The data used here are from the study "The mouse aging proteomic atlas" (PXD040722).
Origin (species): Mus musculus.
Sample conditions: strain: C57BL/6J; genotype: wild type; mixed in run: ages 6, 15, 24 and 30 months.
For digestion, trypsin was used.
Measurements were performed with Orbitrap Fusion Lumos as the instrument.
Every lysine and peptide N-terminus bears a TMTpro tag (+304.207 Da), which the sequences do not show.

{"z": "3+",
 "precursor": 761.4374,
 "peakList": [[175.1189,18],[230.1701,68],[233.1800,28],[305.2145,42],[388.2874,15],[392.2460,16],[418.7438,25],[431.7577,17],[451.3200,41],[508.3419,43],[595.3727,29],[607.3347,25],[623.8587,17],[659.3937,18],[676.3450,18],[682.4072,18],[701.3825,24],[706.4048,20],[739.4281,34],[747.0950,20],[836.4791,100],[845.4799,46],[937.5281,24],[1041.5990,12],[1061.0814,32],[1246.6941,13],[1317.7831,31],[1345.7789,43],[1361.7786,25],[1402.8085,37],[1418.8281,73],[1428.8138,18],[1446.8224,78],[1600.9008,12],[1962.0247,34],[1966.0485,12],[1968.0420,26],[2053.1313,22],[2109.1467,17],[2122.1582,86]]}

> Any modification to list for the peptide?
Nope.

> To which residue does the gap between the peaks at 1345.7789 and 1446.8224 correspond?
The separation is 101.0435, consistent with threonine (T) at residue mass 101.0477.

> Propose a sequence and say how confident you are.
SSQVRPVSTVTPGSSGK
Chance of being right: 0.99

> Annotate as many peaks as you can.
cleaved tag	305.2145
b(1)	392.2460
y(6)++	418.7438
b(5)++	431.7577
y(1)	451.3200
y(2)	508.3419
y(3)	595.3727
b(3)	607.3347
b(9)++	623.8587
y(4)	682.4072
b(4)	706.4048
y(5)	739.4281
y(6)	836.4791
b(5)-NH3	845.4799
y(7)	937.5281
b(7)-NH3	1041.5990
a(10)	1317.7831
b(10)	1345.7789
a(11)	1418.8281
b(11)-H2O	1428.8138
b(11)	1446.8224
b(13)	1600.9008

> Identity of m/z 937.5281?
m/z 937.5281 corresponds to y(7), i.e. the last 7 residues (TPGSSGK), charge 1+.

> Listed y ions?
y1, y2, y3, y4, y5, y6 and y7.